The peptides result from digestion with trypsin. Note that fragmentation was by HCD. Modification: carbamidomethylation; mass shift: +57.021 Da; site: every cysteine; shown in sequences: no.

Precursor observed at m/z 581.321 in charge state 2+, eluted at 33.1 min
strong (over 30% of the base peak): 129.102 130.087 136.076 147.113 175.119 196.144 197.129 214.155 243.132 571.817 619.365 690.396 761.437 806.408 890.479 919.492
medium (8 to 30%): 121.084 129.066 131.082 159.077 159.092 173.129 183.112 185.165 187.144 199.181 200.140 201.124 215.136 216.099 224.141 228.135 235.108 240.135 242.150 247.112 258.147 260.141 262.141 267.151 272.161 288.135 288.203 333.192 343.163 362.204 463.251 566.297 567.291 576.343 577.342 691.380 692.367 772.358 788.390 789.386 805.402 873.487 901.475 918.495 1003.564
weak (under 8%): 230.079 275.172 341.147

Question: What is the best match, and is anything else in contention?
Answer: SAIEAASMILR
Probability: 0.99
Alternative assignments: none in contention

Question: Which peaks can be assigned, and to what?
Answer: {"y1": 175.119, "y2": 288.203, "y5": 619.365, "y6": 690.396, "y7": 761.437, "y8": 890.479, "y9": 1003.564, "b2": 159.077, "b3": 272.161, "a2": 131.082}

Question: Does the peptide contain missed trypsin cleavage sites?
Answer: No.

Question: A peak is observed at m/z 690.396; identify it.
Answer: Ion y6 is the peak at m/z 690.396: the last 6 residues (ASMILR), charge 1+.